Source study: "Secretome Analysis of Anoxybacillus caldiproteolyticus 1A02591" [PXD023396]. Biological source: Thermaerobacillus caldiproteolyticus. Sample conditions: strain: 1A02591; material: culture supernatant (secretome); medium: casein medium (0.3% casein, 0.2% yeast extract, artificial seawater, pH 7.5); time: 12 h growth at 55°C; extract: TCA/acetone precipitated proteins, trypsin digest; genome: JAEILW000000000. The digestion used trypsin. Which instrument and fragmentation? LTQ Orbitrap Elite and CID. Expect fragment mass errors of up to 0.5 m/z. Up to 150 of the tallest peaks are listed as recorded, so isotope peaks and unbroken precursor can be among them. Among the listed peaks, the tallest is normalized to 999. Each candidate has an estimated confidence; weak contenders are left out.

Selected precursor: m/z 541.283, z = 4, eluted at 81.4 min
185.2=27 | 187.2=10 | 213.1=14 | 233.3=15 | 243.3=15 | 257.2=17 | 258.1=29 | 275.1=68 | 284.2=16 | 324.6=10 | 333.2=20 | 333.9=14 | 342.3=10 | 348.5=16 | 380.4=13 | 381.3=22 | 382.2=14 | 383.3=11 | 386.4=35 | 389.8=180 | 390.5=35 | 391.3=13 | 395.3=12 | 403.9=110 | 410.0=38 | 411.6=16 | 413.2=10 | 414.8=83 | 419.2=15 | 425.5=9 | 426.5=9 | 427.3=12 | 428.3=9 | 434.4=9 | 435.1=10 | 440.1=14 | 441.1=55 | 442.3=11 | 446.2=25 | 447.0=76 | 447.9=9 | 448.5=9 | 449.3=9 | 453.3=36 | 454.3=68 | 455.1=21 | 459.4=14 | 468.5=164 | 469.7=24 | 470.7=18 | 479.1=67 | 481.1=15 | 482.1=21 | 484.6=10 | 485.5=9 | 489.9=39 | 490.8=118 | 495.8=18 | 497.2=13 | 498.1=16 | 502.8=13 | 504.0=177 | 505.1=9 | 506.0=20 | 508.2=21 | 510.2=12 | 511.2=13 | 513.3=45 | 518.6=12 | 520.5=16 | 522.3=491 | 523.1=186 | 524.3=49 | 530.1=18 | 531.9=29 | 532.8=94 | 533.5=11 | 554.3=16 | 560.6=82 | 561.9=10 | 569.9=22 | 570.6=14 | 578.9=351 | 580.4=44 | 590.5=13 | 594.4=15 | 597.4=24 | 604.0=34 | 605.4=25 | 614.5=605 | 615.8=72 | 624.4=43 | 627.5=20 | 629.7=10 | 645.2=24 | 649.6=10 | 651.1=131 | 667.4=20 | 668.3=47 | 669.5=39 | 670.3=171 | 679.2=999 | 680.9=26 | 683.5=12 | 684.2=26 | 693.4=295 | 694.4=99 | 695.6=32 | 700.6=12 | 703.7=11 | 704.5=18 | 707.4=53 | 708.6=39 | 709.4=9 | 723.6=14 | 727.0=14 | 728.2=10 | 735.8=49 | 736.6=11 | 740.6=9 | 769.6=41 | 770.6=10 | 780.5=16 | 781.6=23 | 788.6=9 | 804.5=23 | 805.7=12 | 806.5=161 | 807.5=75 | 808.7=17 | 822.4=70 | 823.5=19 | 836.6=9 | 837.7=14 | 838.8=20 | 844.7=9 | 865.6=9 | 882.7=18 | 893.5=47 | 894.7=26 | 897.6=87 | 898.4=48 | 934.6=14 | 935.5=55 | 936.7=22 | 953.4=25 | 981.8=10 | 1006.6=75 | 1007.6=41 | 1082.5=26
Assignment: LVDHDIIEALSQTHTVDQK, high, 99%
PTMs: none
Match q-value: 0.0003
Source protein: ATP-dependent 6-phosphofructokinase (pfkA, A0A7W0BXP1)
Position in protein: 291-309
Taxon: Thermaerobacillus caldiproteolyticus
Precursor neutral mass: 2161.103 Da
Ions assigned: 185.2 -> a2; 275.1 -> y2; 403.9 -> b7(2+); 414.8 -> y7(2+); 468.5 -> b8(2+); 490.8 -> y13(3+); 504.0 -> b9(2+); 522.3 -> y9(2+); 560.6 -> b10(2+); 578.9 -> y10(2+); 580.4 -> b5; 604.0 -> b11(2+); 614.5 -> y11(2+); 651.1 -> y17(3+); 670.3 -> y12-NH3(2+) or y12-H2O(2+); 679.2 -> y12(2+); 693.4 -> b6; 694.4 -> b6 isotope; 806.5 -> b7; 807.5 -> b7 isotope; 935.5 -> b8; 936.7 -> b8 isotope; 1006.6 -> b9; 1007.6 -> b9 isotope